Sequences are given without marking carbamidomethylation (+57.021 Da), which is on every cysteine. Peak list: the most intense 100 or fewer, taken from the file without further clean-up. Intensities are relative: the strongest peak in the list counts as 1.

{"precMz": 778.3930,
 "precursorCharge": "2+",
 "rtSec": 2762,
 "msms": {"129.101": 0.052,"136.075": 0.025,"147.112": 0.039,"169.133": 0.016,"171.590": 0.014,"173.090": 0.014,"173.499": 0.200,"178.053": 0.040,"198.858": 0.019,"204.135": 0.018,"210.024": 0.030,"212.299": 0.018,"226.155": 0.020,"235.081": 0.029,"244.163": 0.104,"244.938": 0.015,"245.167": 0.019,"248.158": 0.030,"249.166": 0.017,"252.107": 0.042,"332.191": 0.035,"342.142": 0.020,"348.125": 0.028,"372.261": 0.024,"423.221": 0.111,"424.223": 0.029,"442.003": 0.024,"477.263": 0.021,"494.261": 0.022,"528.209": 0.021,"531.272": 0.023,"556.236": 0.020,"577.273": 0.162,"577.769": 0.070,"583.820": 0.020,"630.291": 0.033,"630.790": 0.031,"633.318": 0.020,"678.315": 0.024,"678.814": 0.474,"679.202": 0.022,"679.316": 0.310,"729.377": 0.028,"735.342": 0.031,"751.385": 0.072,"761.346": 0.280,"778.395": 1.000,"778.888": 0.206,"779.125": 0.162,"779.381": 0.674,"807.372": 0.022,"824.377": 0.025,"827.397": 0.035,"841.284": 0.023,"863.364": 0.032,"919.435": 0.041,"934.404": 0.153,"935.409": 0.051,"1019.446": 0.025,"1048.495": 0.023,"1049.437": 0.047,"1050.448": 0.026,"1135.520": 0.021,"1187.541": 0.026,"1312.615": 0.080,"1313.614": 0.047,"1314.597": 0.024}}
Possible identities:
1. MLREPAEPTASEPK | 0.90
PTMs: none
Formula: C66H110N18O23S
Error: +0.2 ppm
Intensity explained: 8%
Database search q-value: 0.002
Species: Mus musculus
Observed mass: 1554.771 Da
Order taken from the database: M1-E7, P8-T9, A10-E12
Peak assignments: y1 +K (147.11), y2 +P (244.16), y5 +ASE (531.27), y7 +PT (729.38), b7 (827.40), b12 (1312.62), y1-H2O (129.10), y2-H2O (226.16), y2 isotope (245.17), b12 isotope (1313.61)

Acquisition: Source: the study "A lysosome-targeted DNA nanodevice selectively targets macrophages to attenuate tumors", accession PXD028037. The sample originates from Mus musculus. Digested with trypsin. The instrument was Orbitrap Fusion Lumos, and the fragmentation method was HCD.